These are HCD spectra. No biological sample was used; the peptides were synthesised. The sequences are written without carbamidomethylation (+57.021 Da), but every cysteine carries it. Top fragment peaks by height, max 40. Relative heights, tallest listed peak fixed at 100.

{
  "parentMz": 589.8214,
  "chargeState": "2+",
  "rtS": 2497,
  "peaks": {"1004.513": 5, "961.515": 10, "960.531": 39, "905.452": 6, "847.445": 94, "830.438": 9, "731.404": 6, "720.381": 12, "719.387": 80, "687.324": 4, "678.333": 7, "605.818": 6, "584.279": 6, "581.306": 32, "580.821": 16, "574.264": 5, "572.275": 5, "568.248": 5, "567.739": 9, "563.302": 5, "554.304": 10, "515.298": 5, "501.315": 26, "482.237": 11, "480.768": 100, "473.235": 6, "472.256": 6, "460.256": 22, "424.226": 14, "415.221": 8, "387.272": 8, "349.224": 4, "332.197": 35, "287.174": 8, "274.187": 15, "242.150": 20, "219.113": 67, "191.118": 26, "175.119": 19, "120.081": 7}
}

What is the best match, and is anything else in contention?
{"AFIQMSNLVR": "very high, 99%"}

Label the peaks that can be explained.
120.081 = F immonium, 175.119 = y1, 191.118 = a2, 219.113 = b2, 242.150 = internal-IQ, 274.187 = y2, 332.197 = b3, 387.272 = y3, 415.221 = y7-H2O^2, 424.226 = y7^2, 460.256 = b4, 472.256 = y8-NH3^2, 480.768 = y8^2, 501.315 = y4, 554.304 = y9^2, 574.264 = b5-NH3, 580.821 = precursor-H2O^2, 581.306 = precursor-NH3^2, 678.333 = b6, 719.387 = y6, 847.445 = y7, 905.452 = b8, 960.531 = y8

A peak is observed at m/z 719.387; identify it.
The peak at m/z 719.387 comes from y6, that is, the last 6 residues (MSNLVR), charge 1+.

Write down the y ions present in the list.
y1, y2, y3, y4, y6, y7, y8 and y9.